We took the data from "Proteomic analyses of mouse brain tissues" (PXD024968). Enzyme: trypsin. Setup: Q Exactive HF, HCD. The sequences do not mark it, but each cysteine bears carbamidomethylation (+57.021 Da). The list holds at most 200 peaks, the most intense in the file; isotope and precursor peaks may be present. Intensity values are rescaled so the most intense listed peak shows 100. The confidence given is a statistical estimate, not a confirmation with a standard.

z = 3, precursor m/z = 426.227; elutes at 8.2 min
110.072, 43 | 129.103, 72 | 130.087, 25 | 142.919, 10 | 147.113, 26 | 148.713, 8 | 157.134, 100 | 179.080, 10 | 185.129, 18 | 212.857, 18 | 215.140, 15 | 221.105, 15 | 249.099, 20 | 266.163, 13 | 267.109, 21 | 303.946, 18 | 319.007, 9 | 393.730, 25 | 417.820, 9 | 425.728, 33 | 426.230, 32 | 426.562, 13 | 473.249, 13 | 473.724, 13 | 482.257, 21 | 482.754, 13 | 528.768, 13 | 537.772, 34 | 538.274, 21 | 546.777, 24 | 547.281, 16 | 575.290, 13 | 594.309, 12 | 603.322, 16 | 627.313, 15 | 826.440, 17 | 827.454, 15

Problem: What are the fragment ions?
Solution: 110.072 (imm(H)), 129.103 (y1-H2O+), 130.087 (y1-NH3+), 147.113 (y1+), 157.134 (a2+), 185.129 (b2+), 249.099 (int EH-H2O), 266.163 (y2-H2O+), 267.109 (int EH), 426.230 (p+++), 426.562 (p+++ isotope), 473.249 (y8-H2O++), 482.257 (y8++), 537.772 (y9-H2O++), 538.274 (y9-H2O++ isotope), 546.777 (y9++), 547.281 (y9++ isotope), 594.309 (y10-H2O++), 603.322 (y10++), 627.313 (y5+), 826.440 (y7+)

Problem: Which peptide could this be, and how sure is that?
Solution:
1. ALEHAKDEVHK, high, 99%

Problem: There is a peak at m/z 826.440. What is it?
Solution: Peak m/z 826.440 -> y7+: the last 7 residues (AKDEVHK), charge 1+.